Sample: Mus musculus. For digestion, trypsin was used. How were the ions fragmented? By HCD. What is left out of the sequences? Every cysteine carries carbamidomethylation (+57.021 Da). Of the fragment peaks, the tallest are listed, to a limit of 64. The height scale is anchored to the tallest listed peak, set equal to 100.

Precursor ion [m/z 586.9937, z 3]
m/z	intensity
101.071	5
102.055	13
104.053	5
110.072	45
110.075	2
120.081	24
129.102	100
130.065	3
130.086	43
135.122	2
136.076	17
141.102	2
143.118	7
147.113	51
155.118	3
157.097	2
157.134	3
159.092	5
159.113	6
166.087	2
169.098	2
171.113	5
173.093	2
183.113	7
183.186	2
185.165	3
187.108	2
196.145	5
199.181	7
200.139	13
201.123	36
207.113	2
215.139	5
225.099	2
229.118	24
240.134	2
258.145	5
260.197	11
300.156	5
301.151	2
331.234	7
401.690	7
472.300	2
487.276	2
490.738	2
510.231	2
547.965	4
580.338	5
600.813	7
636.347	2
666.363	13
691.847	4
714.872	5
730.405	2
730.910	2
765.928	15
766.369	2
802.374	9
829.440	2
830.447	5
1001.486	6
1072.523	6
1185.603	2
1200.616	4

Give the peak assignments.
102.055,immonium E
129.102,y1-H2O
130.086,y1-NH3
147.113,y1
201.123,a2
229.118,b2
260.197,y2
300.156,b3
301.151,internal KGD
331.234,y3
472.300,y8²⁺
487.276,y13³⁺
580.338,y10²⁺
666.363,y12²⁺
714.872,b13²⁺
730.405,y13²⁺
730.910,y13²⁺ M+1
765.928,y14²⁺
830.447,y15²⁺

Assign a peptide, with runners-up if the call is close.
VEAKGDTDRLTLEALK
Assignment confidence: 99%